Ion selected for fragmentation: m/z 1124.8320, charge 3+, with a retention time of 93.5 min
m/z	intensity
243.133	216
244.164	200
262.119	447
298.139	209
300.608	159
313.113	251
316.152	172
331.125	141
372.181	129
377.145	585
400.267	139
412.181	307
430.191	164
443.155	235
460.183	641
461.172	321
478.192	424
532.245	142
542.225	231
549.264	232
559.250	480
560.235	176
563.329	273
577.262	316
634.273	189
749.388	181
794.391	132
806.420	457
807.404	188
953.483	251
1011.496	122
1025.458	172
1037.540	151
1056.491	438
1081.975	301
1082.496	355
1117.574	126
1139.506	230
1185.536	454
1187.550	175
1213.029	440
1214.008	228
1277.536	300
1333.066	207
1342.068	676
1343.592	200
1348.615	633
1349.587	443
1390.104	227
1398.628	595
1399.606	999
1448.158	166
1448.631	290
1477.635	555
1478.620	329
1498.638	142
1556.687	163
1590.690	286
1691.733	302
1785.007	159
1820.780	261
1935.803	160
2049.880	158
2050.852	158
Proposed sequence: FNDTVIEEFDLNDETLEYECFGGEYRPK (99%)
Modifications: none; Calculated monoisotopic mass: 3371.4816 Da; Precursor error: -2.2 ppm; Matched intensity: 65%; Cleavages seen: 21 of 27; Organism: Homo sapiens
Peak identities: y(2) +PK (244.164) | y(3) +R (400.267) | y(4) +Y (563.329) | y(6) +GE (749.388) | y(7) +G (806.420) | y(8) +F (953.483) | y(9) +C (1056.491) | y(10) +E (1185.536) | y(11) +Y (1348.615) | y(12) +E (1477.635) | y(15) +ETL (1820.780) | y(17) +ND (2049.880) | y(17)++ (1025.458) | y(18)++ +L (1081.975) | y(19)++ +D (1139.506) | y(20)++ +F (1213.029) | y(21)++ +E (1277.536) | y(22)++ +E (1342.068) | y(23)++ +I (1398.628) | y(24)++ +V (1448.158) | b(2) +FN (262.119) | b(3) +D (377.145) | b(4) +T (478.192) | b(5) +V (577.262) | y(22)-H2O++ (1333.066) | y(23)-NH3++ (1390.104) | b(4)-H2O (460.183) | b(4)-NH3 (461.172) | b(5)-H2O (559.250) | b(5)-NH3 (560.235) | a(5) (549.264) | internal IE (243.133) | internal DTV-H2O (298.139) | internal NDT-H2O (313.113) | internal DTV (316.152) | internal NDT (331.125) | internal NDTV (430.191)

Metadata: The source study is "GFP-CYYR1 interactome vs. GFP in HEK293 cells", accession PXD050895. This one is from Homo sapiens. Experimental condition: strain: HEK293; material: cell lysate; extract: GFP-Trap affinity pull-down. Digested with trypsin. For these measurements the instrument was Q Exactive HF-X and fragmentation was done by HCD.